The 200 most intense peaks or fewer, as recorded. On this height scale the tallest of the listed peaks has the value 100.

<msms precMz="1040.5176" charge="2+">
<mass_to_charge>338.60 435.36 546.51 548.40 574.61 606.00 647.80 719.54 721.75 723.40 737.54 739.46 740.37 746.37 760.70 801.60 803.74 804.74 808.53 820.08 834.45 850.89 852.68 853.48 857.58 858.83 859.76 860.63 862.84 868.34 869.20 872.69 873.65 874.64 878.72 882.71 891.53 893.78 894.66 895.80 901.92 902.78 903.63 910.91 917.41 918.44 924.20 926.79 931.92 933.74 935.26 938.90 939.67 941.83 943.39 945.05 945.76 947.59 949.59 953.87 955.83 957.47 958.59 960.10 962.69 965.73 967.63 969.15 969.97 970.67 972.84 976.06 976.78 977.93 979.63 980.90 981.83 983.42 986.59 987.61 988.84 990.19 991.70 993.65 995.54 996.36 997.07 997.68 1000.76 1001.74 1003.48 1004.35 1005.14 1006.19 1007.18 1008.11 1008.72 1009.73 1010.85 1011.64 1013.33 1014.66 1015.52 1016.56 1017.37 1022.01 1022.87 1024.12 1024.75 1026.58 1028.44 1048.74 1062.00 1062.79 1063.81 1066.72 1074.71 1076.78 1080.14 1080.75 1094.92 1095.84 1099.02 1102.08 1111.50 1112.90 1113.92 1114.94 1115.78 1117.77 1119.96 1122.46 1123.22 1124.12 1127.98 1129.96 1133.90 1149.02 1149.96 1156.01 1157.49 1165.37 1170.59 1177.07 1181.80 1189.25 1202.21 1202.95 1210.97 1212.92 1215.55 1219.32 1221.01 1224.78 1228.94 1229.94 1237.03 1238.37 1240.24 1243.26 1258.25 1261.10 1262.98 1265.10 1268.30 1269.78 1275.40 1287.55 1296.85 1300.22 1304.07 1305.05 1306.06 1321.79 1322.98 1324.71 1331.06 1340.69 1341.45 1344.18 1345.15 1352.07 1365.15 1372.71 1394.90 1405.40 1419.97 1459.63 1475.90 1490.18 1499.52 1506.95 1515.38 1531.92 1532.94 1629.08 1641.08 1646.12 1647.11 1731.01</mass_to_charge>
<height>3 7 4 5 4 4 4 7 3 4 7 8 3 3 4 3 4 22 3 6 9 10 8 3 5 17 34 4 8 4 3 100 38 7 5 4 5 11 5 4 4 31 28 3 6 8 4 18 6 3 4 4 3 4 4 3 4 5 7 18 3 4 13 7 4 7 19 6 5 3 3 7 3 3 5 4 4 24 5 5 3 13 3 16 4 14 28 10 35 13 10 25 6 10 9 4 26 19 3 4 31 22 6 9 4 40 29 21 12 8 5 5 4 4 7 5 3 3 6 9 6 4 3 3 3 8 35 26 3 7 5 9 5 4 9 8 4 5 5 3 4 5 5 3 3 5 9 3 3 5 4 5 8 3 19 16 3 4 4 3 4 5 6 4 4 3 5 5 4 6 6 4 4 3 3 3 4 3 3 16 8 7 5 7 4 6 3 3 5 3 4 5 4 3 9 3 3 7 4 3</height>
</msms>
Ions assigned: 435.36 (y3); 719.54 (b6-18); 737.54 (b6); 804.74 (y14^2); 834.45 (b7-18); 872.69 (y8); 873.65 (y8+i); 926.79 (y16^2); 949.59 (b8-18); 953.87 (b17^2); 967.63 (b8); 983.42 (y17^2); 1000.76 (y9); 1001.74 (y9+i); 1080.75 (b9); 1113.92 (y10); 1114.94 (y10+i); 1228.94 (y11); 1229.94 (y11+i); 1506.95 (y13); 1532.94 (b14)
Call: DIEDTYDDIKPGAVIPYR - 99%
Monoisotopic mass: 2079.0161 Da; Error: +2.2 ppm; Share of listed intensity explained: 27%; Backbone bonds with an ion: 12 of 17; Neutral mass: 2079.021 Da; Residues whose order the peaks leave open: E3-D4, P11-V14, P16-Y17

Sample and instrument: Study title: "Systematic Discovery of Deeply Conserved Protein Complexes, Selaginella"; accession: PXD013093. Species of origin: Selaginella moellendorffii. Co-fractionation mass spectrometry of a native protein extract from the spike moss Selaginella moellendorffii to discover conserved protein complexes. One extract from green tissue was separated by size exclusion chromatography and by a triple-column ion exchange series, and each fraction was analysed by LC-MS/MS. Peptides were generated by digestion with trypsin. Instrument: Orbitrap Fusion Lumos. Fragments were measured at unit resolution, so match them within 0.5 m/z.